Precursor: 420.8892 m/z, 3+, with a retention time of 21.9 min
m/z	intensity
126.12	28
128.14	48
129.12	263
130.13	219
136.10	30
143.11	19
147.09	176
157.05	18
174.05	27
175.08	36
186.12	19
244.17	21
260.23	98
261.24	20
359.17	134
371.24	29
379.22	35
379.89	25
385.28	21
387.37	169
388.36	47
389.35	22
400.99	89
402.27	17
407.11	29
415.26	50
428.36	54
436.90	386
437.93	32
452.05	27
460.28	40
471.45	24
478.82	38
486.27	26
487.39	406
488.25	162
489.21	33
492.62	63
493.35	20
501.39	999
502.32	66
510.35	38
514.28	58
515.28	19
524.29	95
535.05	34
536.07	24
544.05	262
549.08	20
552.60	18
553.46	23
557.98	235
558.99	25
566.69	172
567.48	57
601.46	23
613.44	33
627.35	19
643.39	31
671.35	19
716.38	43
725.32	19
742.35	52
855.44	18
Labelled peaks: y1 +K at 147.09; y2 +L at 260.23; y6(2+) at 387.37; b2 +RS at 244.17; b3 +D at 359.17; b5 +EI at 601.46; b7(2+) +RD at 436.90; b8(2+) +E at 501.39; b9(2+) +L at 557.98; y3-H2O at 371.24; y4-H2O at 486.27; y4-NH3 at 487.39; y9-H2O(2+) at 544.05; a1 or y1-H2O at 129.12
Best hit: RSDEIRDELK (prob. 0.99)
Modifications: none | Calculated mass: 1259.6470 Da | Error: -1.0 ppm | Cleavages seen: 7 of 9 | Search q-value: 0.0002 | From protein: Cysteine--tRNA ligase (cysS, B8I157) | Taxon: Ruminiclostridium cellulolyticum | Order not shown by the fragments: R1-S2, R6-D7

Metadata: Conditions of this sample: organism: Ruminiclostridium cellulolyticum + Desulfovibrio vulgaris + Methanospirillum hungatei + Methanosaeta concilii; strain: H10 + Hildenborough + JF-1 + GP6; material: cells (quad-culture cell pellet); medium: modified VM medium with 10 g/L cellulose. Peptides were generated by digestion with trypsin. Precursors were fragmented using HCD; instrument: LTQ Orbitrap Elite. Fragment tolerance: 0.5 m/z.